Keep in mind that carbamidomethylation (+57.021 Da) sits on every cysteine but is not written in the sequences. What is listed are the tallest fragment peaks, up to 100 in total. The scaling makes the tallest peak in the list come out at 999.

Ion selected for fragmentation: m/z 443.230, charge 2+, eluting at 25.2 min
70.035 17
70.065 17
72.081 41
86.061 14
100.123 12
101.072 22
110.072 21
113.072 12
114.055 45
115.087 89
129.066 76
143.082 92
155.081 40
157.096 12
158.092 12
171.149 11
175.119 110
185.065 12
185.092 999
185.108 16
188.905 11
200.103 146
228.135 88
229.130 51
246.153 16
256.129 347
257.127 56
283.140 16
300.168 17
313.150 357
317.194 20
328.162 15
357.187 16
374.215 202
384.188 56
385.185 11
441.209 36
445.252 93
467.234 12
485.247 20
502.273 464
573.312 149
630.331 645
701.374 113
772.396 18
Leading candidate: (ac)-AAAGAGAGAAR [high, 99%]
Mods: acetylation on the N-terminus
Intensity explained: 93%
Backbone bonds with an ion: 10 of 10
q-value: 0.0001
Source protein: Glutathione peroxidase 1 (GPX1, B5FYK1)
Position in protein: 2-12
Protein's organism: Taeniopygia guttata
Peak assignments: 185.092: b(2), 630.331: y(8), 502.273: y(6), 313.150: b(4), 256.129: b(3), 374.215: y(4), 573.312: y(7), 200.103: internal-AAG, 701.374: y(9), 175.119: y(1), 445.252: y(5), 143.082: internal-AA, 115.087: internal-AA-28, 228.135: a(3), 129.066: internal-AG, 384.188: b(5), 229.130: y(2)-17, 114.055: b(1), 441.209: b(6), 101.072: internal-AG-28, 317.194: y(3), 485.247: y(6)-17, 300.168: y(3)-17, 357.187: y(4)-17, 246.153: y(2), 86.061: a(1), 158.092: y(1)-17, 157.096: a(2)

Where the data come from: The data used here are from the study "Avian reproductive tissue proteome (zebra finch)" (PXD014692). organism=Taeniopygia guttata. Experimental condition: run type: fraction series; extract: RIPA buffer protein extract, SDS-PAGE in-gel tryptic digest. Digestion of the proteins employed trypsin. Spectra from Q Exactive, fragmentation method HCD.